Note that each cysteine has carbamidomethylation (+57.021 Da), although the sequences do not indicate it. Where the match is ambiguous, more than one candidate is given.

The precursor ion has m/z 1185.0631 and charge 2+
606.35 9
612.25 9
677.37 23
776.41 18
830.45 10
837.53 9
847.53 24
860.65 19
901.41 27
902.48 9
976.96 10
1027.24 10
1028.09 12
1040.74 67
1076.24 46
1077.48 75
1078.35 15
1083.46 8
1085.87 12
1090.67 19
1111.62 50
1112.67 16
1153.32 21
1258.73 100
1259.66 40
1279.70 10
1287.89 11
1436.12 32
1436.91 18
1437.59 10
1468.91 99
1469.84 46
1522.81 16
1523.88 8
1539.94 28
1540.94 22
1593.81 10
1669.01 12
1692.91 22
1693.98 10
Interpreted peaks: 606.35 (y6); 677.37 (y7 +A); 776.41 (y8 +V); 847.53 (y9 +A); 1090.67 (y11 +GW); 1258.73 (y13 +PA); 1468.91 (y15 +PL); 1539.94 (y16 +A); 1669.01 (y17 +E); 1040.74 (y22++); 1076.24 (y23++ +A); 830.45 (b9); 901.41 (b10 +A); 1111.62 (b12 +PL); 1279.70 (b14 +PA); 1522.81 (b16 +GW); 1593.81 (b17 +A); 1692.91 (b18 +V); 902.48 (b10 13C); 1112.67 (b12 13C); 1259.66 (y13 13C); 1469.84 (y15 13C); 1523.88 (b16 13C); 1540.94 (y16 13C); 1693.98 (b18 13C)
Putative peptide: AM[+15.9949]APAGGEEAPLPAGWAVATDASGR
Certainty: high
Other contenders: none
Modified residues: oxidation on M2 | Precursor error: -0.0 ppm | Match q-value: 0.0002 | Order not shown by the fragments: A1-M2, P4-E8, P11-L12, P13-A14, G15-W16, T20-R25

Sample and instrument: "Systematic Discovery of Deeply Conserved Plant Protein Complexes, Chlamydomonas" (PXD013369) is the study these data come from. Origin (species): Chlamydomonas reinhardtii. Experimental condition: run type: fraction series; strain: UTEX 2337 (cell wall-less); material: whole cells; extract: nuclear extract (CelLytic PN kit); method: size exclusion fractionation (BioSep-SEC-s4000), Orbitrap Fusion; fraction: 27. The enzyme used for digestion was trypsin. Low-resolution MS/MS; allow 0.5 m/z on fragment masses.